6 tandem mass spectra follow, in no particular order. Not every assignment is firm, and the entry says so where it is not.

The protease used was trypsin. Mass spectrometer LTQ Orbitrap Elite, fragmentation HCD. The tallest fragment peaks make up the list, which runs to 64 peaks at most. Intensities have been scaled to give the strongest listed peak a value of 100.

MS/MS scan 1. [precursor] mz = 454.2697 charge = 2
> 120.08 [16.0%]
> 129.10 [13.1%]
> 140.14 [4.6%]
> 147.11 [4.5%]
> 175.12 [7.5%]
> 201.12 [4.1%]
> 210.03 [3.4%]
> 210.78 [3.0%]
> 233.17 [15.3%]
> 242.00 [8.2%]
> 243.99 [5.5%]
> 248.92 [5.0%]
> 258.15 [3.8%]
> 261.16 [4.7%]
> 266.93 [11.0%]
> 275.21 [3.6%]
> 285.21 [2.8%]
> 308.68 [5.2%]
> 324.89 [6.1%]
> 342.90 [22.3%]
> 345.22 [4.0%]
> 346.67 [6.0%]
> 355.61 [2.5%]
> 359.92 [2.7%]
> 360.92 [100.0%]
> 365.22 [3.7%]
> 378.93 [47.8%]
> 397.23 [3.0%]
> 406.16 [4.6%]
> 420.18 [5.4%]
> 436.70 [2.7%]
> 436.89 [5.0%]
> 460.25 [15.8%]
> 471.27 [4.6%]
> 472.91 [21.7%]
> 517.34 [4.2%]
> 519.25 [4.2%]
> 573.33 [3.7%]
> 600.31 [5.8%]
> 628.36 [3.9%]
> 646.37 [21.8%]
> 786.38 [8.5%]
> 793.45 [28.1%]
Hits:
- IFEEIKK via the M+1 peak	low, 50%
- IFEELKK via the M+1 peak	low, 50%
I/L variants: identical fragment masses.
Ion assignments (best match):
mz,ion
793.45,y6
646.37,y5
120.08,F immonium
233.17,a2
129.10,y1-H2O
261.16,b2
406.16,internal-FEE
147.11,y1
519.25,b4
517.34,y4
628.36,y5-H2O
275.21,y2
397.23,y6++

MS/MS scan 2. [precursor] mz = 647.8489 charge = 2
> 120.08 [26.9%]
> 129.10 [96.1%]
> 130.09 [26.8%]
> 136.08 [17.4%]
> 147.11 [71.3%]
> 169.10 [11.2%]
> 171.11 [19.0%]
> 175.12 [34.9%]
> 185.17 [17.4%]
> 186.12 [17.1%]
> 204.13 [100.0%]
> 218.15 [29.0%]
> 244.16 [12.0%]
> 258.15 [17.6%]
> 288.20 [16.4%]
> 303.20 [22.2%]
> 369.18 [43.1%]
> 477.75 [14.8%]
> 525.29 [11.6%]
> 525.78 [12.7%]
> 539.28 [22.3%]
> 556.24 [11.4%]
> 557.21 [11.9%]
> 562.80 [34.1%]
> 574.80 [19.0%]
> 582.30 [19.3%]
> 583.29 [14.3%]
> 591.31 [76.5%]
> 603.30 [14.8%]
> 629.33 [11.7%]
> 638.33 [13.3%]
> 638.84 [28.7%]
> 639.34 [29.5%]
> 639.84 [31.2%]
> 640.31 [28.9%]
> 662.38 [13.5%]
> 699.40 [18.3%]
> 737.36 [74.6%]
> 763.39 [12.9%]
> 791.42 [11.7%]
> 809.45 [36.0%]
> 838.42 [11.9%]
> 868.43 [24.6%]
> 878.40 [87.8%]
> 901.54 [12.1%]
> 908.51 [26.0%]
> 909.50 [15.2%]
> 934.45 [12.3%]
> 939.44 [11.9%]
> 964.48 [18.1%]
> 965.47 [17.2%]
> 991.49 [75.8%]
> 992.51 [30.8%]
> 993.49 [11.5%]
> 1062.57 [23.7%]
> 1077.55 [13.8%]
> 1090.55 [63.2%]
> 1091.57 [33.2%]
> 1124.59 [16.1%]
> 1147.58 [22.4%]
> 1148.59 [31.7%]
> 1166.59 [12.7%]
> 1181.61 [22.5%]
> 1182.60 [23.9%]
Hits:
- IGSEVFHH[Carbamidomethyl]LAK	low, 40%
- IGSEVFH[Carbamidomethyl]HLAK	very low, 35%
The peaks do not settle the modification site.
Ion assignments (best match):
mz,ion
129.10,y1-H2O
591.31,y10++
147.11,y1
369.18,b4-H2O
809.45,y6
562.80,y9++
1148.59,b10
639.84,p-NH3++ M+1
639.34,p-NH3++
218.15,y2
638.84,p-H2O++
120.08,F immonium
130.09,y1-NH3
908.51,y7
1181.61,y10
539.28,b9++
582.30,y10-H2O++
574.80,b10++
171.11,b2
964.48,b8
258.15,b3
1124.59,y9
1077.55,b9
662.38,y5

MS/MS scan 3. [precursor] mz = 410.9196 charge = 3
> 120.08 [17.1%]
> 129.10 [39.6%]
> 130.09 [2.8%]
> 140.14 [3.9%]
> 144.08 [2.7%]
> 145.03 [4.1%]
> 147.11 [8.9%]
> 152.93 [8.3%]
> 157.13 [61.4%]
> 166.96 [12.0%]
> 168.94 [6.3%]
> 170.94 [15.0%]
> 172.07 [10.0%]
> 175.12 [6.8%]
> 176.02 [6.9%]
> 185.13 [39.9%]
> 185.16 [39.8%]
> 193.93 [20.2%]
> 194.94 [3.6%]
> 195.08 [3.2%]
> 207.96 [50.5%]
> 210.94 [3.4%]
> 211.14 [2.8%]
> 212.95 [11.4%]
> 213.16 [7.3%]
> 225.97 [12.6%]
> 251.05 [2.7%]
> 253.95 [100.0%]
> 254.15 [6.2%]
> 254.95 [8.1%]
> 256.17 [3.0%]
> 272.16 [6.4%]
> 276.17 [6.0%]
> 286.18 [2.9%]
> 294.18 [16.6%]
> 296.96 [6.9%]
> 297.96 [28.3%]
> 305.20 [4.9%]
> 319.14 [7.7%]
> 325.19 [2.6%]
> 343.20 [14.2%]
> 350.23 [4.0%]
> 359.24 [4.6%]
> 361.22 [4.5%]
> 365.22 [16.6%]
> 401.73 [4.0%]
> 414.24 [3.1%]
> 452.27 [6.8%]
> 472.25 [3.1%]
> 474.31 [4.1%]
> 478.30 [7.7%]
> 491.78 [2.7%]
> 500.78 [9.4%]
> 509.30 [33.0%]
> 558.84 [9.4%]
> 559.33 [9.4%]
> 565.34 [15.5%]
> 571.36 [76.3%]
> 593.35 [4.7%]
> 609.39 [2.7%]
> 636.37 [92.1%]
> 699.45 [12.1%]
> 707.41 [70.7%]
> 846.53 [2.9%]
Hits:
- LVNGFKPLVSR via the M+1 peak	very high, 99%
Share of listed intensity explained: 25%; Backbone bonds with an ion: 9 of 10; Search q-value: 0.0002
Ion assignments:
mz,ion
571.36,y5
185.16,a2
509.30,y9++
120.08,F immonium
699.45,y6
559.33,y10++ M+1
558.84,y10++
500.78,y9-NH3++
319.14,internal-NGF
213.16,b2
175.12,y1
452.27,y8++
361.22,y3
474.31,y4
350.23,y6++
286.18,y5++
846.53,y7

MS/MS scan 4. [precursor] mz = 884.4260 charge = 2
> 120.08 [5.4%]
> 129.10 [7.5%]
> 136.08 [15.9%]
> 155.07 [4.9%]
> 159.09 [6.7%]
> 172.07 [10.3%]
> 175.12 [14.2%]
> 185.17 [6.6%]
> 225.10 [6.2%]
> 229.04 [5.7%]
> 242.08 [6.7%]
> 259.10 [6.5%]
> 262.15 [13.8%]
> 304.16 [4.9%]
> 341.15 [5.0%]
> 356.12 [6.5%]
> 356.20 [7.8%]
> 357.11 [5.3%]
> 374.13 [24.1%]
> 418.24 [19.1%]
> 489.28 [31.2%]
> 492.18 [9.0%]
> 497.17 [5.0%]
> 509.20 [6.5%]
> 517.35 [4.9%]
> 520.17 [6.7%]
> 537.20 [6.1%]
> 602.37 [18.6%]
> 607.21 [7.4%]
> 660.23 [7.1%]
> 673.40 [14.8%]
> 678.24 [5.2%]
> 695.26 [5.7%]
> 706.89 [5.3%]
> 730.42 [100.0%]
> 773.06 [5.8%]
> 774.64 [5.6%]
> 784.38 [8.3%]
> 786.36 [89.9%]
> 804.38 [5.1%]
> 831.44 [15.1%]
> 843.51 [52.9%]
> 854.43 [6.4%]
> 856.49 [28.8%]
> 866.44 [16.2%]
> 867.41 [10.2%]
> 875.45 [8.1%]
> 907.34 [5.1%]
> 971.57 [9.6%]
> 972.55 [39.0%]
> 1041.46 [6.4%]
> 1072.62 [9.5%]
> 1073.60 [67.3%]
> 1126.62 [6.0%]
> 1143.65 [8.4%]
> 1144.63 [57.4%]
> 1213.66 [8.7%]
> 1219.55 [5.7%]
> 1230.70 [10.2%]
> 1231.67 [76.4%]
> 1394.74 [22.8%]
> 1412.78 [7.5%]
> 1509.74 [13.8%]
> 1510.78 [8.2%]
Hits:
- NGSDYSATQVGALAGAER via the M+1 peak	high, 85%
Share of listed intensity explained: 12%; Backbone bonds with an ion: 7 of 17; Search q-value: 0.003
Ion assignments:
mz,ion
374.13,b4
136.08,Y immonium
175.12,y1
172.07,b2
242.08,b3-NH3
356.12,b4-H2O
259.10,b3
509.20,a5
537.20,b5
695.26,b7
357.11,b4-NH3
678.24,b7-NH3
907.34,b9-NH3
304.16,y2

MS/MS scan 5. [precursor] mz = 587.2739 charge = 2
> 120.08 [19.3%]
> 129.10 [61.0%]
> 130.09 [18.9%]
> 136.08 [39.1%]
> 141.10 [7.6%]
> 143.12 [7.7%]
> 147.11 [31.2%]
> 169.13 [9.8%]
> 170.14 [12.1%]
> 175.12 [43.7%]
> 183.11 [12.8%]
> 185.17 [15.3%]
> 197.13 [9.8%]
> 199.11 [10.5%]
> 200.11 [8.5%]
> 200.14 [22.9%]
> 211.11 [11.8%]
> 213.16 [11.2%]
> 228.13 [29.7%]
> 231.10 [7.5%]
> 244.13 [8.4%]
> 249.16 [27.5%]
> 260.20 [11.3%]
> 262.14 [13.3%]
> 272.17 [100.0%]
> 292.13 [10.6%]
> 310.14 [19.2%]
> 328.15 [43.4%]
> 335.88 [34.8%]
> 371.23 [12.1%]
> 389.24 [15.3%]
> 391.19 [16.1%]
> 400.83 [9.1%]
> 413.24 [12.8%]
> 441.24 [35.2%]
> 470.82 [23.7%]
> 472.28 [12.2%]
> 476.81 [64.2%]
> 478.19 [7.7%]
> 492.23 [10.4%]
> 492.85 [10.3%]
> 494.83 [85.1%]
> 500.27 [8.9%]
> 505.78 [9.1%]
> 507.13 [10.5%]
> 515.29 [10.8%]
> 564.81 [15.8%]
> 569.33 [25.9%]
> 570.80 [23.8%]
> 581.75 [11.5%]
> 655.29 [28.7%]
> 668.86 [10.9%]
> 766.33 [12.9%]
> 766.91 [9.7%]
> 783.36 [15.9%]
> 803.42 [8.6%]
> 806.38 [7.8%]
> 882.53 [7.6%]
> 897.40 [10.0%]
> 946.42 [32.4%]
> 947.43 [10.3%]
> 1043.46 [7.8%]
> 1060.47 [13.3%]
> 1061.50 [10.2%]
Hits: unidentified

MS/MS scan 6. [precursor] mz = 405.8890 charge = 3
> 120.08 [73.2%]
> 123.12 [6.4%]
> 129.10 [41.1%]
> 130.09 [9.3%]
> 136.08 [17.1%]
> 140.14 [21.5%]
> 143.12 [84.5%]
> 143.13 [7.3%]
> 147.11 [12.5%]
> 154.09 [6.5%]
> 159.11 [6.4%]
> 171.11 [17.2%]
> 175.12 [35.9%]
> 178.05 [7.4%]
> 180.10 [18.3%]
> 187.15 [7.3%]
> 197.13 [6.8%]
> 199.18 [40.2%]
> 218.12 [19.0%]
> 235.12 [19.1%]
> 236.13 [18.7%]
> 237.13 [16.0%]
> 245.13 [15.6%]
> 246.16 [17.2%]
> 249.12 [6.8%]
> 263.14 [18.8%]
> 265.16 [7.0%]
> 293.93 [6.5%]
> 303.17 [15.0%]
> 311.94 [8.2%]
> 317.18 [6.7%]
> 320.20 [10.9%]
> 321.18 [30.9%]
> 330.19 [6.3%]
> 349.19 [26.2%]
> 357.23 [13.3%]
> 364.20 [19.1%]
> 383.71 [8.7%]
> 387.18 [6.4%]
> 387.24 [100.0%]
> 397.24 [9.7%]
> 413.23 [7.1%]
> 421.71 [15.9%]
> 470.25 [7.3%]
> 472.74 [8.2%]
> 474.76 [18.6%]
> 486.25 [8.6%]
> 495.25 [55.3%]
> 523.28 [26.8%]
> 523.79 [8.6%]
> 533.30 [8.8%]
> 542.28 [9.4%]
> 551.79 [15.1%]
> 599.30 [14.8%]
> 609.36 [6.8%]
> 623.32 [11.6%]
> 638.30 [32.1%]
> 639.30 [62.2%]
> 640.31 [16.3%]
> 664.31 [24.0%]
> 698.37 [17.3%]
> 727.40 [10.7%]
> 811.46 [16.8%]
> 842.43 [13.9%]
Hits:
- LIFDKETH[Carbamidomethyl]R	low, 55%
- LIFDKE[Carbamidomethyl]THR	very low, 10%
- LIFDK[Carbamidomethyl]ETHR	very low, 5%
The peaks do not settle the modification site.
Ion assignments (best match):
mz,ion
120.08,F immonium
495.25,y7++
199.18,a2
175.12,y1
364.20,y5++
421.71,y6++
551.79,y8++
599.30,y4
842.43,y6
727.40,y5
486.25,y7-H2O++
470.25,y3